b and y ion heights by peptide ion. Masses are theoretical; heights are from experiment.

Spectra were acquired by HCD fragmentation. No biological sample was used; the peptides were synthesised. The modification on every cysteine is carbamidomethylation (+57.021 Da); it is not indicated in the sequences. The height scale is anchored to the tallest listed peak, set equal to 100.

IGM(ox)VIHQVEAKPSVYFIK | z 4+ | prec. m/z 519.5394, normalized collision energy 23
147.113	2 <y_1>
171.113	6 <b_2>
318.148	2 <b_3>
334.183	2 <b_6(2+)>
398.213	2 <b_7(2+)>
417.217	2 <b_4>
427.245	8 <y_7(2+)>
470.266	1 <y_12(3+)>
512.268	2 <b_9(2+)>
515.952	5 <y_13(3+)>
526.811	3 <y_9(2+)>
553.647	5 <y_14(3+)>
586.670	9 <y_15(3+)>
591.332	2 <y_10(2+)>
635.682	23 <y_16(3+)>
640.866	4 <y_11(2+)>
654.689	100 <y_17(3+)>
667.360	2 <b_6>
704.895	3 <y_12(2+)>
773.425	2 <y_13(2+)>
829.967	1 <y_14(2+)>
834.943	1 <b_15(2+)>
853.482	4 <y_7>
908.477	2 <b_16(2+)>

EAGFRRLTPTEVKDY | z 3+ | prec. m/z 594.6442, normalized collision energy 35
182.081	21 <y_1>
297.108	20 <y_2>
359.193	3 <b_6(2+)>
425.203	6 <y_3>
426.211	2 <y_7(2+)>
466.259	2 <b_8(2+)>
524.271	2 <y_4>
565.309	11 <b_10(2+)>
629.831	100 <b_11(2+)>
679.365	24 <b_12(2+)>
743.412	39 <b_13(2+)>
800.926	13 <b_14(2+)>
851.415	1 <y_7>

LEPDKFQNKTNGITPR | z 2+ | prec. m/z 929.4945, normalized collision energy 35
175.119	7 <y_1>
243.134	9 <b_2>
272.172	20 <y_2>
373.219	15 <y_3>
455.214	1 <b_4>
486.303	2 <y_4>
543.325	10 <y_5>
564.810	1 <y_10(2+)>
583.309	1 <b_5>
638.344	8 <y_11(2+)>
657.368	17 <y_6>
702.391	42 <y_12(2+)>
730.377	11 <b_6>
743.388	2 <b_13(2+)>
758.416	36 <y_7>
759.905	9 <y_13(2+)>
808.431	100 <y_14(2+)>
858.436	6 <b_7>
872.952	5 <y_15(2+)>
886.510	24 <y_8>
1000.553	44 <y_9>
1128.612	44 <y_10>
1275.680	51 <y_11>
1403.775	5 <y_12>
1518.802	5 <y_13>
1615.855	11 <y_14>

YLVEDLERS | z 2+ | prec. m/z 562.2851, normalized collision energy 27
106.050	2 <y_1>
262.151	2 <y_2>
277.155	34 <b_2>
376.223	4 <b_3>
391.194	2 <y_3>
424.211	4 <y_7(2+)>
504.278	5 <y_4>
505.266	100 <b_4>
619.305	14 <y_5>
620.293	3 <b_5>
748.347	31 <y_6>
847.416	59 <y_7>
960.500	6 <y_8>

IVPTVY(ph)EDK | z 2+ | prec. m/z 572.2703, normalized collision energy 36
147.113	16 <y_1>
213.160	25 <b_2>
262.140	28 <y_2>
391.182	10 <y_3>
417.668	1 <y_6(2+)>
466.194	77 <y_7(2+)>
634.212	63 <y_4>
733.280	67 <y_5>
834.328	100 <y_6>
931.381	74 <y_7>

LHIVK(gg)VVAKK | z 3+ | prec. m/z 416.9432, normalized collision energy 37
147.113	35 <y_1>
251.150	100 <b_2>
275.208	19 <y_2>
346.245	29 <y_3>
364.234	45 <b_3>
445.313	34 <y_4>
463.303	11 <b_4>
544.382	17 <y_5>
705.441	3 <b_5>
786.520	5 <y_6>
885.588	4 <y_7>